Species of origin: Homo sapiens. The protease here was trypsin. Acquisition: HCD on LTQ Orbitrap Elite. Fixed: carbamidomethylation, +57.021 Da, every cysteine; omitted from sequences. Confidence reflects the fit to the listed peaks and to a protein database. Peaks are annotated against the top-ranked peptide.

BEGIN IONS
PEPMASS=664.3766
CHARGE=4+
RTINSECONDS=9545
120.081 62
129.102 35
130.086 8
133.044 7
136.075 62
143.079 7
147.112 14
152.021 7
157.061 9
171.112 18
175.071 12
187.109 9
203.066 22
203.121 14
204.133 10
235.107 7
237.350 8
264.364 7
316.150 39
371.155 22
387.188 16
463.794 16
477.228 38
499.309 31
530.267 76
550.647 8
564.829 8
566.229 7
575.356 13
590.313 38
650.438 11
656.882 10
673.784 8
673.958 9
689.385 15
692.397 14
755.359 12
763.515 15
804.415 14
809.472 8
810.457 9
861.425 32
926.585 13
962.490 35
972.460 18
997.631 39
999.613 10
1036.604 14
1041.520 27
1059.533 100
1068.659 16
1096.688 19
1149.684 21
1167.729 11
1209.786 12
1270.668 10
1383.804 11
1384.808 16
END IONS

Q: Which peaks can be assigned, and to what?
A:
147.112,y1
477.228,y5
590.313,y6
689.385,y7
804.415,y8
861.425,y9
962.490,y10
1059.533,y11
530.267,y11^2+
203.066,b2
316.150,b3
387.188,b4
810.457,b8
1036.604,b10
1149.684,b11
575.356,b11^2+
656.882,b12^2+
1383.804,b13
692.397,b13^2+
129.102,y1-18
130.086,y1-17
1041.520,y11-18
175.071,a2
171.112,VA internal
235.107,YA internal
371.155,PTGD internal
650.438,PVARLL internal
136.075,imm(Y)
1384.808,b13 13C

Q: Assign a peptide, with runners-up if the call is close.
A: {"SDIAPVARLLIYAVLPTGDVIGDSAK": "99%"}